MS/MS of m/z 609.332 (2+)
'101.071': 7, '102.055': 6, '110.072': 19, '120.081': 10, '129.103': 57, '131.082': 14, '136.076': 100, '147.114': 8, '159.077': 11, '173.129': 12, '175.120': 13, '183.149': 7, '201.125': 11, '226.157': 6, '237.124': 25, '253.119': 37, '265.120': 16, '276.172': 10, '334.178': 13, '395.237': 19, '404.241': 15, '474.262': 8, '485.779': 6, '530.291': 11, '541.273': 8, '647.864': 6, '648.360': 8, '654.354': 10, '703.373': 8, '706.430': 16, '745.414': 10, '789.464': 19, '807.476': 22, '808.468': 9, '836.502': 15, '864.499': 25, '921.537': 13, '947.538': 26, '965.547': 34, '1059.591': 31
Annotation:
  102.06 imm(E)
  131.08 a2
  136.08 imm(Y)
  159.08 b2
  237.12 internal TY-CO
  253.12 y2
  265.12 internal TY
  474.26 b9-H2O++
  530.29 y9++
  541.27 b5
  654.35 b6
  706.43 internal PERLPI
  836.50 a8
  864.50 b8
  947.54 b9-H2O
  965.55 b9
  1059.59 y9
Candidates, best first:
* GTPERLPITYA - 0.99
Molecular formula: C55H88N14O17
Backbone bonds with an ion: 5 of 10
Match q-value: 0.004
Protein: Pyruvate kinase (SAMN02745219_02798, A0A1M6K6L6)
Protein positions: 99-109
Precursor neutral mass: 1216.649 Da
Peptide ends: one end was not made by the enzyme

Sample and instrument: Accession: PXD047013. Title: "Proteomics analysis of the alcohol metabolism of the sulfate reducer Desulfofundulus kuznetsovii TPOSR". Source species: Desulfofundulus sp. TPOSR. The sample: strain: TPOSR (DSM 110707); genome: GCF_011393055.1; material: cells; treatment: lactate (20 mM) as electron donor; time: mid-exponential phase. Proteins were subjected to digestion with trypsin. Instrument: Orbitrap Exploris 480; fragmentation: HCD.